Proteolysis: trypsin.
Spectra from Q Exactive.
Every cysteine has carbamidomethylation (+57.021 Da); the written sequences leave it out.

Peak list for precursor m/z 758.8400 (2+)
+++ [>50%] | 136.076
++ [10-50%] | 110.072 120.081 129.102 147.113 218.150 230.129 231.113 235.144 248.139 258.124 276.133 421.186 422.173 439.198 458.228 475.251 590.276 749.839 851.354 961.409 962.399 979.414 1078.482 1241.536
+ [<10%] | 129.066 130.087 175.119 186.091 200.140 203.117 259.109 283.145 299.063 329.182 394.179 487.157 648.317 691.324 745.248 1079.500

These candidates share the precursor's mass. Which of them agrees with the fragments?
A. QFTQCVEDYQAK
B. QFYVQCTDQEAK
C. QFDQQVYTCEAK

Answer B: QFYVQCTDQEAK.

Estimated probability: 99%
Assigned peaks: imm. F = 120.08, y1-H2O = 129.10, y1-NH3 = 130.09, imm. Y = 136.08, y1 = 147.11, y2-H2O = 200.14, y2 = 218.15, a2 = 248.14, b2-H2O = 258.12, b2-NH3 = 259.11, b2 = 276.13, y3-H2O = 329.18, b3-H2O = 421.19, b3-NH3 = 422.17, b3 = 439.20, y4-NH3 = 458.23, y4 = 475.25, y5 = 590.28, b5-H2O = 648.32, y6 = 691.32, precursor-H2O++ = 749.84, y7 = 851.35, y8-H2O = 961.41, y8-NH3 = 962.40, y8 = 979.41, y9 = 1078.48, y10 = 1241.54